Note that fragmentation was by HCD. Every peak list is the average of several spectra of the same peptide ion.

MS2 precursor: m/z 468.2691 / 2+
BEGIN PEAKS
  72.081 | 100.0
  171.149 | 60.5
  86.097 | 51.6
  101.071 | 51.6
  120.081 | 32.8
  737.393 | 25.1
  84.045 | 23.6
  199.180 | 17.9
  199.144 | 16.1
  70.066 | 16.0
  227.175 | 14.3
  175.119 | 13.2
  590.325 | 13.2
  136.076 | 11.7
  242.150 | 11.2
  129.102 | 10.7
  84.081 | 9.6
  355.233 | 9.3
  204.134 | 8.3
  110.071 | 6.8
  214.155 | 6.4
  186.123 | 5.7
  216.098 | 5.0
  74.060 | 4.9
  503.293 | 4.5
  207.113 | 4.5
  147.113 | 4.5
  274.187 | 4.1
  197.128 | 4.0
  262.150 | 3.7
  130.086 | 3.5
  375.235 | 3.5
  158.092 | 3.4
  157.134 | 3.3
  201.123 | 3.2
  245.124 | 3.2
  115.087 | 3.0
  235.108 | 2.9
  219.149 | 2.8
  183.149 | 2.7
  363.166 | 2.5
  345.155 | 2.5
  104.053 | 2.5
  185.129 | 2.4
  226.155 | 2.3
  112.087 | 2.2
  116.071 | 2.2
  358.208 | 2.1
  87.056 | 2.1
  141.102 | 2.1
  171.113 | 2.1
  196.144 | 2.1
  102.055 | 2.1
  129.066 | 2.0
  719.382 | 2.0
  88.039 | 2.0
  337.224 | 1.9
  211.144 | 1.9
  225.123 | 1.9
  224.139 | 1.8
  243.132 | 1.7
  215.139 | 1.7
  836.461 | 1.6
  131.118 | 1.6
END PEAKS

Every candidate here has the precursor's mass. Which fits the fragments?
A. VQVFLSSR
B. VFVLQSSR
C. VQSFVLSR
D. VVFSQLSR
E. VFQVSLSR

VVFSQLSR, option D. Tally of matched b and y ions: 3 for A, 4 for B, 4 for C, 8 for D and 4 for E.

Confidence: 0.99
Peaks accounted for:
72.081,immonium V
84.045,immonium Q-NH3
86.097,immonium L/I
101.071,immonium Q
112.087,immonium R-NH3
120.081,immonium F
158.092,y1-NH3
171.149,a2
175.119,y1
199.144,b2
201.123,internal LS
207.113,internal FS-CO
214.155,internal QL-CO
216.098,internal SQ
235.108,internal FS
242.150,internal QL
245.124,y2-NH3
262.150,y2
345.155,internal FSQ-H2O
358.208,y3-NH3
363.166,internal FSQ
375.235,y3
503.293,y4
590.325,y5
719.382,y6-H2O
737.393,y6
836.461,y7